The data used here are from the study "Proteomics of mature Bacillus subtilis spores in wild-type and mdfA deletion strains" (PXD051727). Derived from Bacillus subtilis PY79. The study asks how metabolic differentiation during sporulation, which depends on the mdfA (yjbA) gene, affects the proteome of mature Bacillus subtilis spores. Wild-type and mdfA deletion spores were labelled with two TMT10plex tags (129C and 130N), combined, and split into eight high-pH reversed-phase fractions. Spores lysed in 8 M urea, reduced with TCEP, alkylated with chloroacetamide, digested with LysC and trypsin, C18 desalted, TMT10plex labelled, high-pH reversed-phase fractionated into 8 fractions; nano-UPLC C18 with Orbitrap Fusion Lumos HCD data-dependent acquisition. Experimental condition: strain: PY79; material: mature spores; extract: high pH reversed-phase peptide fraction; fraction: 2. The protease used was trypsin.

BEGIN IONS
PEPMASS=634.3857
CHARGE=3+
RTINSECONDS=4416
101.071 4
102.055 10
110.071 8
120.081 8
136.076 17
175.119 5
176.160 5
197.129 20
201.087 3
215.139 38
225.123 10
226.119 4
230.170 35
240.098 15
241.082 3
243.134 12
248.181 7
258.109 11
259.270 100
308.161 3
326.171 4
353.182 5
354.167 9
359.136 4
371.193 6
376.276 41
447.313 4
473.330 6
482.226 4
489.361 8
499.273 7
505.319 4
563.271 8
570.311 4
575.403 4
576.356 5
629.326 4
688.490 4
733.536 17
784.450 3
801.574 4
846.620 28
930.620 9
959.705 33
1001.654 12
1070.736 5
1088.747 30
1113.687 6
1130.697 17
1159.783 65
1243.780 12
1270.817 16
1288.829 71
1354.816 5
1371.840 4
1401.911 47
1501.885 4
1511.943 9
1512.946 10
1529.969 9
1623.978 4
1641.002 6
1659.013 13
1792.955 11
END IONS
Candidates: {"EIEQLEAEILK[TMT6plex]K[TMT6plex]": "almost certain"}
Formula: C80[13C]8H151N17[15N]2O26; Mass error: +3.5 ppm; Share of listed intensity explained: 61%; From protein: Uncharacterized protein YckD (yckD, P42402); Residues: 46-57; Order taken from the database: E1-I2
Fragment ions: 1288.829 (y7), 1159.783 (y6), 1401.911 (y8), 376.276 (y1), 215.139 (a2), 230.170 (cleaved tag), 959.705 (y4), 1088.747 (y5), 846.620 (y3), 733.536 (y2), 1270.817 (y7-H2O), 240.098 (internal EQ-H2O), 1659.013 (y10), 243.134 (b2), 258.109 (internal EQ), 1512.946 (y9-NH3), 225.123 (b2-H2O), 102.055 (a1), 1529.969 (y9), 354.167 (b3-H2O), 371.193 (internal IEQ), 1641.002 (y10-H2O), 353.182 (internal IEQ-H2O), 1070.736 (y5-H2O), 101.071 (immonium Q), 482.226 (b4-H2O), 201.087 (internal EA)